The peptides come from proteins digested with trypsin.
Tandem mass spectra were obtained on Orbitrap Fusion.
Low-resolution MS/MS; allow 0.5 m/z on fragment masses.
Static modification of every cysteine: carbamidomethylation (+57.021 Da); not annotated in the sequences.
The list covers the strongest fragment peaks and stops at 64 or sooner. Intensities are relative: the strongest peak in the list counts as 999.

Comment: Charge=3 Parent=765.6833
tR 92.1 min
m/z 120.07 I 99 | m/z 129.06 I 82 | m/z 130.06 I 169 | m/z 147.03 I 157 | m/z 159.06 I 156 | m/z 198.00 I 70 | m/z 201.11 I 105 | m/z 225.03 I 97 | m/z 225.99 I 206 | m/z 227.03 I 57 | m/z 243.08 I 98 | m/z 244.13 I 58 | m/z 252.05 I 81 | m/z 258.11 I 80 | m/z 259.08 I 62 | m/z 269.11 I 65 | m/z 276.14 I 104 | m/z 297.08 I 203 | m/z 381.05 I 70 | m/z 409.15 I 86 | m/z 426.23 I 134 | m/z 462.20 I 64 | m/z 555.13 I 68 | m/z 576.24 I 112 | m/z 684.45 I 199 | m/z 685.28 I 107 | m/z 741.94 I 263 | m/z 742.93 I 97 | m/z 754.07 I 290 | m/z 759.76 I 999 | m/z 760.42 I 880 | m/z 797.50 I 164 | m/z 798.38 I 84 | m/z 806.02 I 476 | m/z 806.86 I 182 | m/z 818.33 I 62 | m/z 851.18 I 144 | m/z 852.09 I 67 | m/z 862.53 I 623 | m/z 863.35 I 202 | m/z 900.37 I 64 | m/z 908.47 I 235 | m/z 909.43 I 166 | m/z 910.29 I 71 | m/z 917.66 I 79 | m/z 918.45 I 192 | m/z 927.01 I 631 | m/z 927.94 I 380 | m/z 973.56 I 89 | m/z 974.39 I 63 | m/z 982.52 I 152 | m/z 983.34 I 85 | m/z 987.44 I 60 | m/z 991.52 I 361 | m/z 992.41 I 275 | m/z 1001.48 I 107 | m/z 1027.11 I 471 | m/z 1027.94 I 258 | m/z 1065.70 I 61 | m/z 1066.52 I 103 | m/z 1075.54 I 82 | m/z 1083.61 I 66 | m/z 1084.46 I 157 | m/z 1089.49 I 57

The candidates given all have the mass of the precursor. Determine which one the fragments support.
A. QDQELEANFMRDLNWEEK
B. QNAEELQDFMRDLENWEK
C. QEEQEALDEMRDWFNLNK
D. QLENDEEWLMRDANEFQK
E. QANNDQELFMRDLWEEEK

B = QNAEELQDFMRDLENWEK. Number of matched b and y ions: 10 for A, 19 for B, 3 for C, 6 for D and 4 for E.

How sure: secure
Annotation: 120.07: imm F | 129.06: y(1)-H2O | 130.06: y(1)-NH3 | 147.03: y(1) | 159.06: imm W | 225.03: b(2)-H2O | 225.99: b(2)-NH3 | 243.08: b(2) | 258.11: y(2)-H2O | 276.14: y(2) | 297.08: b(3)-NH3 | 426.23: b(4)-NH3 | 462.20: y(3) | 555.13: b(5)-NH3 | 576.24: y(4) | 684.45: y(10)++ | 741.94: y(11)++ | 759.76: p-H2O+++ | 806.02: y(12)++ | 818.33: y(6) | 862.53: y(13)++ | 900.37: a(8) | 908.47: b(15)-H2O++ | 917.66: b(15)++ | 927.01: y(14)++ | 982.52: y(15)-H2O++ | 991.52: y(15)++ | 1001.48: b(16)-H2O++ | 1027.11: y(16)++ | 1084.46: y(17)++ | 1089.49: y(8)